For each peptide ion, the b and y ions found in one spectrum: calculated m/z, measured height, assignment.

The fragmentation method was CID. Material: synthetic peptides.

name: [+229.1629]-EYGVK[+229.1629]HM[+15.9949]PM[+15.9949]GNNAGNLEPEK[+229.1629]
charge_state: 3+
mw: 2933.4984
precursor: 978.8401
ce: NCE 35
  376.276:14 = y1
  586.845:29 = b6^2
  602.371:100 = y3
  660.363:29 = b7^2
  731.414:29 = y4
  808.401:14 = y13^2
  844.498:14 = y5
  924.961:29 = b12^2
  960.479:29 = b13^2
  1015.562:14 = y7
  1102.553:29 = b16^2
  1167.075:86 = b17^2
  1172.683:14 = b6
  1280.122:14 = b19^2
  1319.718:14 = b7
  1615.795:14 = y13

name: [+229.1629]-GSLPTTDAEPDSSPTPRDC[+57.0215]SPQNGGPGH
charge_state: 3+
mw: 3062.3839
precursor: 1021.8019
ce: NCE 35
  310.151:5 = y3
  367.172:6 = y4
  374.224:8 = b2
  424.194:11 = y5
  425.694:3 = y9^2
  487.308:23 = b3
  538.237:9 = y6
  685.408:6 = b5
  689.799:20 = y13^2
  740.323:2 = y14^2
  763.348:18 = y8
  786.456:3 = b6
  788.850:25 = y15^2
  832.366:17 = y16^2
  850.380:5 = y9
  875.882:100 = y17^2
  901.483:65 = b7
  933.395:9 = y18^2
  969.984:15 = b17^2
  972.520:23 = b8
  981.922:85 = y19^2
  1010.411:15 = y10
  1027.497:14 = b18^2
  1046.443:5 = y20^2
  1081.961:35 = y21^2
  1101.562:89 = b9
  1107.513:12 = b19^2
  1125.438:5 = y11
  1139.475:3 = y22^2
  1151.029:32 = b20^2
  1189.999:3 = y23^2
  1198.615:2 = b10
  1199.555:5 = b21^2
  1240.523:2 = y24^2
  1263.584:31 = b22^2
  1281.539:3 = y12
  1289.049:26 = y25^2
  1313.642:71 = b11
  1320.606:45 = b23^2
  1345.591:6 = y26^2
  1349.117:35 = b24^2
  1377.627:74 = b25^2
  1378.592:18 = y13
  1389.107:5 = y27^2
  1400.674:8 = b12
  1426.154:3 = b26^2
  1454.664:77 = b27^2
  1479.639:3 = y14
  1487.706:9 = b13
  1576.692:11 = y15
  1663.724:3 = y16
  1685.807:11 = b15
  1750.756:3 = y17
  1962.836:3 = y19

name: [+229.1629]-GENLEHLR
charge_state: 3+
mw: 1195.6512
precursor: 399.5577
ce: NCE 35
  175.119:10 = y1
  213.135:29 = y3^2
  277.656:5 = y4^2
  287.192:2 = b1
  288.203:25 = y2
  334.198:15 = y5^2
  391.219:9 = y6^2
  416.234:20 = b2
  425.262:100 = y3
  455.235:15 = b6^2
  455.741:11 = y7^2
  511.777:8 = b7^2
  530.277:84 = b3
  554.305:56 = y4
  643.361:37 = b4
  667.389:3 = y5
  772.404:13 = b5

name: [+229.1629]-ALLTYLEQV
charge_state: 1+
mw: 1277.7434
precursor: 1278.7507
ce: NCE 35
  414.291:8 = b2
  527.375:19 = b3
  628.423:26 = b4
  791.486:42 = b5
  904.570:69 = b6
  978.551:1 = y8
  1033.613:100 = b7
  1161.672:89 = b8

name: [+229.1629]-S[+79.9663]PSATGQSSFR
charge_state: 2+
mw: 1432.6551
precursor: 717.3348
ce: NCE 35
  397.169:29 = b1
  409.219:2 = y3
  496.251:4 = y4
  581.253:2 = b3
  624.310:2 = y5
  652.290:2 = b4
  681.331:7 = y6
  782.379:9 = y7
  853.416:7 = y8
  938.418:3 = b7
  940.448:2 = y9
  1037.501:100 = y10

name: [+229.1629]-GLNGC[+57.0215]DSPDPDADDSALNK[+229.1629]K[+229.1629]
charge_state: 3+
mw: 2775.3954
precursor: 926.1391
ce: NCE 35
  376.276:3 = y1
  400.276:1 = b2
  424.292:1 = y3^2
  480.834:2 = y4^2
  514.319:3 = b3
  516.352:1 = y5^2
  559.869:29 = y6^2
  571.340:2 = b4
  617.382:16 = y7^2
  674.895:2 = y8^2
  710.414:32 = y9^2
  731.371:2 = b5
  733.534:2 = y2
  816.454:100 = y11^2
  846.398:27 = b6
  847.577:16 = y3
  873.967:4 = y12^2
  933.430:3 = b7
  960.661:3 = y4
  966.010:18 = y14^2
  1023.523:1 = y15^2
  1031.698:2 = y5
  1118.730:3 = y6
  1145.509:43 = b9
  1189.071:1 = y18^2
  1201.071:1 = b19^2
  1233.757:1 = y7
  1357.589:5 = b11
  1543.653:2 = b13
  1631.901:1 = y11
  1658.680:3 = b14

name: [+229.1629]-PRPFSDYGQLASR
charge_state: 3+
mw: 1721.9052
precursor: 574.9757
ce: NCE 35
  175.119:5 = y1
  242.166:5 = b2^2
  262.151:2 = y2
  316.180:2 = y6^2
  333.188:7 = y3
  364.226:3 = b4^2
  407.742:3 = b5^2
  446.272:11 = y4
  455.225:1 = y8^2
  465.256:100 = b6^2
  483.324:4 = b2
  498.741:4 = y9^2
  546.787:12 = b7^2
  620.801:3 = y11^2
  631.352:20 = y6
  639.327:28 = b9^2
  695.869:23 = b10^2
  698.852:2 = y12^2
  727.445:6 = b4
  731.388:17 = b11^2
  774.904:21 = b12^2
  794.416:47 = y7
  814.477:1 = b5
  909.442:2 = y8
  929.504:2 = b6
  996.474:3 = y9
  1240.596:2 = y11

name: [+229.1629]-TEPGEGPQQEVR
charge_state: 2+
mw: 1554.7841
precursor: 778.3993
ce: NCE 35
  274.187:10 = y2
  331.218:13 = b1
  403.230:1 = y3
  460.260:52 = b2
  531.289:2 = y4
  548.773:2 = y10^2
  557.313:1 = b3
  614.335:5 = b4
  743.377:42 = b5
  756.400:15 = y6
  800.399:10 = b6
  813.421:51 = y7
  942.464:3 = y8
  999.485:4 = y9
  1025.510:8 = b8
  1096.538:100 = y10
  1153.569:5 = b9
  1225.581:11 = y11
  1282.611:22 = b10
  1381.680:10 = b11

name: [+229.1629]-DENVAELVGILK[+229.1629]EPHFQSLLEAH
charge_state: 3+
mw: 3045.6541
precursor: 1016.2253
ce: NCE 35
  345.197:6 = b1
  356.156:1 = y3
  469.241:3 = y4
  474.240:3 = b2
  582.325:2 = y5
  588.283:7 = b3
  669.357:5 = y6
  687.351:9 = b4
  758.388:9 = b5
  797.415:3 = y7
  832.952:3 = y12^2
  870.519:54 = b12^2
  887.431:24 = b6
  889.494:8 = y13^2
  935.040:100 = b13^2
  944.484:7 = y8
  946.036:5 = y14^2
  974.546:14 = y15^2
  983.567:10 = b14^2
  1000.515:14 = b7
  1024.081:6 = y16^2
  1052.096:24 = b15^2
  1080.623:6 = y17^2
  1081.542:7 = y9
  1099.583:17 = b8
  1125.630:6 = b16^2
  1156.605:13 = b9
  1178.595:29 = y10
  1180.662:9 = y19^2
  1189.660:16 = b17^2
  1233.176:6 = b18^2
  1269.689:10 = b10
  1287.218:1 = y21^2
  1289.718:18 = b19^2
  1307.638:8 = y11
  1346.260:21 = b20^2
  1351.739:3 = y22^2
  1382.773:7 = b11
  1410.781:37 = b21^2
  1446.300:36 = b22^2
  1664.896:3 = y12
  1740.031:2 = b12
  1777.980:1 = y13
  1869.073:5 = b13

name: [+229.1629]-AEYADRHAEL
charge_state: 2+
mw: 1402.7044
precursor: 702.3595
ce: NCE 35
  301.207:9 = b1
  430.250:25 = b2
  468.243:15 = b6^2
  469.241:15 = y4
  536.772:11 = b7^2
  552.259:1 = y9^2
  572.291:38 = b8^2
  593.313:12 = b3
  625.342:81 = y5
  636.812:85 = b9^2
  664.350:11 = b4
  740.369:4 = y6
  779.377:100 = b5
  811.406:8 = y7
  935.478:18 = b6
  974.469:26 = y8
  1072.537:1 = b7
  1103.512:12 = y9

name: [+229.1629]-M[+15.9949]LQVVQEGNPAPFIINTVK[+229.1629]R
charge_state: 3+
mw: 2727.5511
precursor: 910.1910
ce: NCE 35
  618.348:20 = b3
  658.916:60 = y9^2
  717.417:40 = b4
  742.961:100 = y11^2
  799.983:20 = y12^2
  816.485:60 = b5
  828.493:40 = y13^2
  846.536:40 = y5
  893.015:60 = y14^2
  944.544:40 = b6
  957.044:40 = y15^2
  959.620:20 = y6
  1006.578:40 = y16^2
  1056.112:40 = y17^2
  1073.586:20 = b7
  1120.142:40 = y18^2
  1176.684:40 = y19^2
  1244.651:40 = b9
  1277.727:20 = b19^2
  1316.825:100 = y9
  1412.740:20 = b11

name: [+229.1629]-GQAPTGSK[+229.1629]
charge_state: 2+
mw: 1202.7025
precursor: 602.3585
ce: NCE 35
  287.192:12 = b1
  359.718:2 = y5^2
  376.276:13 = y1
  415.250:52 = b2
  459.266:5 = y7^2
  463.308:7 = y2
  486.287:54 = b3
  520.329:15 = y3
  583.340:3 = b4
  621.377:7 = y4
  684.388:5 = b5
  718.430:100 = y5
  741.409:4 = b6
  789.467:31 = y6
  828.441:6 = b7
  917.525:5 = y7